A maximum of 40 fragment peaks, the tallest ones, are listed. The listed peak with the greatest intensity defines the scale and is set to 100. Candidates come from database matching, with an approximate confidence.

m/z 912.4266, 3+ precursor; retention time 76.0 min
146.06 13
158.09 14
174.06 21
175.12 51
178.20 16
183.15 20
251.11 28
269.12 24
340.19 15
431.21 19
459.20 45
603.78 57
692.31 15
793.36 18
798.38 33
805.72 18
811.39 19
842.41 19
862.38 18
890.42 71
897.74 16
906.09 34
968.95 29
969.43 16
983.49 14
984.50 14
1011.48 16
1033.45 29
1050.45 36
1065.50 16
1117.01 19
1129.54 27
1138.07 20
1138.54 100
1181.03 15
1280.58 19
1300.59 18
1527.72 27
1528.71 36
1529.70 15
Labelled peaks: 175.12 -> y1 +R | 692.31 -> y6 | 793.36 -> y7 +T | 890.42 -> y8 +P | 1050.45 -> y9 +C[+57.0215] | 603.78 -> y10++ +R | 1280.58 -> y22++ | 1529.70 -> b13 | 158.09 -> y1-NH3 | 1129.54 -> y20-NH3++ | 340.19 -> internal PLE
Rank 1: [+28.0313]-M[+15.9949]ERPLENVSSNLDRC[+57.0215]PTSMQGNR [weak]

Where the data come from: The origin of the sample is Mus musculus. The sample: strain: C57BL/6; material: primary cortical neurons (embryonic, 7 days in vitro); medium: neurobasal medium with B27; extract: N-terminal peptide enrichment (TAILS); fraction: fraction 2. The protease used was trypsin. Fragmentation: HCD; instrument: LTQ Orbitrap.